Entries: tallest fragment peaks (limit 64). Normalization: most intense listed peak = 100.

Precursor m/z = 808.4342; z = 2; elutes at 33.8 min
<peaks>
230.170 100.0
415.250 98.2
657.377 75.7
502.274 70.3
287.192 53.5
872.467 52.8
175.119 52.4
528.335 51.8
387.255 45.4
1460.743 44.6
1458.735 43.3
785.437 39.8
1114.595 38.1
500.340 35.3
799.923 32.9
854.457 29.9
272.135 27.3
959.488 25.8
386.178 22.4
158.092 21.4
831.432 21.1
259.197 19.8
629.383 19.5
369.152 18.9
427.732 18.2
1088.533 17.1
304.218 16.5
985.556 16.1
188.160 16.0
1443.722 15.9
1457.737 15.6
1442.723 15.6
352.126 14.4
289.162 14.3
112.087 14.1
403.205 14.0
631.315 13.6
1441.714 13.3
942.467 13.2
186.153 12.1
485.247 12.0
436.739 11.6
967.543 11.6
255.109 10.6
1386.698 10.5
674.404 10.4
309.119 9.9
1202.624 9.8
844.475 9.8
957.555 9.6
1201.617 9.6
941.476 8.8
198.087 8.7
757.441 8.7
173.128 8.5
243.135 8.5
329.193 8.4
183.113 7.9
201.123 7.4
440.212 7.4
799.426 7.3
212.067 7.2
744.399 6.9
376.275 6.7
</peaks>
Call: (+229.16)-GQLEQSIEVNNR (confidence 99%)
Calculated mass: 1614.8528 Da
Share of listed intensity explained: 78%
Bonds covered: 11 of 11
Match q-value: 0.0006
Protein: Myomegalin (Pde4dip, Q80YT7)
Residues: 1936-1947
Protein's organism: Mus musculus
Neutral mass: 1614.854 Da
Order not fixed by the main ion series: none
Peaks accounted for:
- 112.087: immonium R-NH3
- 158.092: y1-NH3+
- 173.128: int(SI-CO)
- 175.119: y1+
- 183.113: int(SI-H2O)
- 201.123: int(SI)
- 230.170: cleaved tag
- 243.135: int(LE)
- 259.197: a1+
- 272.135: y2-NH3+
- 287.192: b1+
- 289.162: y2+
- 386.178: y3-NH3+
- 387.255: a2+
- 403.205: y3+
- 415.250: b2+
- 485.247: y4-NH3+
- 500.340: a3+
- 502.274: y4+
- 528.335: b3+
- 629.383: a4+
- 631.315: y5+
- 657.377: b4+
- 744.399: y6+
- 757.441: a5+
- 785.437: b5+
- 799.426: precursor-H2O++
- 799.923: precursor-NH3++
- 831.432: y7+
- 844.475: a6+
- 854.457: b6-H2O+
- 872.467: b6+
- 941.476: y8-H2O+
- 942.467: y8-NH3+
- 957.555: a7+
- 959.488: y8+
- 967.543: b7-H2O+
- 985.556: b7+
- 1088.533: y9+
- 1114.595: b8+
- 1201.617: y10+
- 1202.624: y10+ isotope

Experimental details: Taxonomy: Mus musculus. Conditions of this sample: strain: C57BL/6 background; material: tibialis anterior muscle; health: mixed: healthy and Duchenne muscular dystrophy models; time: 16 weeks of age; multiplexed genotypes: wild type, mdx, mdx52 (3 mice each); fraction: IEF fraction 48. Protease: trypsin. The spectra come from Q Exactive, and fragmentation was by HCD.